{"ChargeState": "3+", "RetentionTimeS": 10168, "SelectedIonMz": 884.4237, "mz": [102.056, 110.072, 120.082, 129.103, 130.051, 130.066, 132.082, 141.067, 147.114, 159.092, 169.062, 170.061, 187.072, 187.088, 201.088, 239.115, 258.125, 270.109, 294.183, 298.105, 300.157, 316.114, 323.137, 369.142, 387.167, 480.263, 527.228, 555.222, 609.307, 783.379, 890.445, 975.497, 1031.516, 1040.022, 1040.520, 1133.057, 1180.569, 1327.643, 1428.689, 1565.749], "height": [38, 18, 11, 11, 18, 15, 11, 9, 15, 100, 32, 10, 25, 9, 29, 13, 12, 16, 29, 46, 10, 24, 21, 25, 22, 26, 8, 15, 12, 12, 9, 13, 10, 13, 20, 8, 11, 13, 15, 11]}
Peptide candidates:
1. EGEAWEAVLTHTFNSEQLEWFK - 0.99
Modified residues: none; Error: +5.8 ppm; Cleavages seen: 14 of 21; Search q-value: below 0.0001; From protein: Aconitate hydratase, mitochondrial (ACO1, P82611); Residues: 744-765; Precursor neutral mass: 2650.249 Da; Residues whose order the peaks leave open: E1-G2, A7-V8, L9-T10, N14-L18
Annotation:
102.056	a1
110.072	Imm-H
120.082	Imm-F
129.103	y1-H2O
147.114	y1
159.092	Imm-W
169.062	b2-H2O
187.072	b2
201.088	EA internal
239.115	TH internal
258.125	AW internal
294.183	y2
298.105	b3-H2O
300.157	EAV internal
316.114	b3
369.142	b4-H2O
387.167	EAW internal
480.263	y3
555.222	b5-H2O
609.307	y4
783.379	y12 2+
890.445	y14 2+
975.497	y16 2+
1040.022	y17 2+
1040.520	y17 2+ M+1
1133.057	y18 2+
1180.569	y9
1327.643	y10
1428.689	y11
1565.749	y12

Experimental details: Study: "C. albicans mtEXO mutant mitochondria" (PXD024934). The sample under study is from Candida albicans. The sample: material: isolated mitochondria; extract: FASP trypsin digest. Protein cleavage by trypsin. For these measurements the instrument was LTQ Orbitrap Elite and fragmentation was done by HCD.